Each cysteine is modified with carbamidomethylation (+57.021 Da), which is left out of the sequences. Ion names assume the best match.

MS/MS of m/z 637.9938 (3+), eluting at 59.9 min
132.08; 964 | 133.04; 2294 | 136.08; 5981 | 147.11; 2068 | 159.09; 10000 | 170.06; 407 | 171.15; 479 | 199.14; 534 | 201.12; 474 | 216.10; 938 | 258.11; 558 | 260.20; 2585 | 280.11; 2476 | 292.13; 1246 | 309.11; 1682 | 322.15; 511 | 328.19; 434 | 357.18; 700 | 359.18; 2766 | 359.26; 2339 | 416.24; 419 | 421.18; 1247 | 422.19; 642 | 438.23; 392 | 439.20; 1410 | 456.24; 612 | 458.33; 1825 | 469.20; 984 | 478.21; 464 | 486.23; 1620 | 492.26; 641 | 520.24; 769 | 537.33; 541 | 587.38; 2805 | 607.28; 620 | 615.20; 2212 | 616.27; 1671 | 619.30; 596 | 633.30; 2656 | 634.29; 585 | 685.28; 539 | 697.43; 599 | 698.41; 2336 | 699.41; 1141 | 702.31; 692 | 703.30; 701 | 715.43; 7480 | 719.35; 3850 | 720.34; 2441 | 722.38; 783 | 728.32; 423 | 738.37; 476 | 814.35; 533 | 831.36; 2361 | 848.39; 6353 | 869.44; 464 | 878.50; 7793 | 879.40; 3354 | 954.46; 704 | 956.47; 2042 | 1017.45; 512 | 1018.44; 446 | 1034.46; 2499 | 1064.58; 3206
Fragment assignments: 136.08 is immonium Y | 147.11 is y1+ | 159.09 is immonium W | 171.15 is int VV-CO | 199.14 is int VV | 216.10 is int SQ | 258.11 is int QE | 260.20 is y2+ | 292.13 is int YQ | 328.19 is int EVV | 357.18 is int QEV | 359.26 is y3+ | 456.24 is int QEVV | 458.33 is y4+ | 469.20 is b4-NH3+ | 478.21 is int QWY | 486.23 is b4+ | 520.24 is int YQEV | 587.38 is y5+ | 616.27 is b5-NH3+ | 633.30 is b5+ | 697.43 is y6-H2O+ | 698.41 is y6-NH3+ | 702.31 is b6-H2O+ | 703.30 is b6-NH3+ | 715.43 is y6+ | 720.34 is b6+ | 831.36 is b7-NH3+ | 848.39 is b7+ | 878.50 is y7+ | 1017.45 is b8-NH3+ | 1034.46 is b8+ | 1064.58 is y8+
Proposed peptide: KNENFSQWYQEVVLK, 99%
Molecular formula: C88H130N22O26
Calculated monoisotopic mass: 1910.9527 Da
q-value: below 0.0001
Protein: Proline--tRNA ligase (SMACR_01158, A0A8S8ZFQ8)
Residues: 53-67
Taxon: Sordaria macrospora
Residues whose order the peaks leave open: K1-N4

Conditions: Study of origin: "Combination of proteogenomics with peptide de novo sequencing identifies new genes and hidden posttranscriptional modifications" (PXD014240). Sample: Sordaria macrospora. Digestion: trypsin.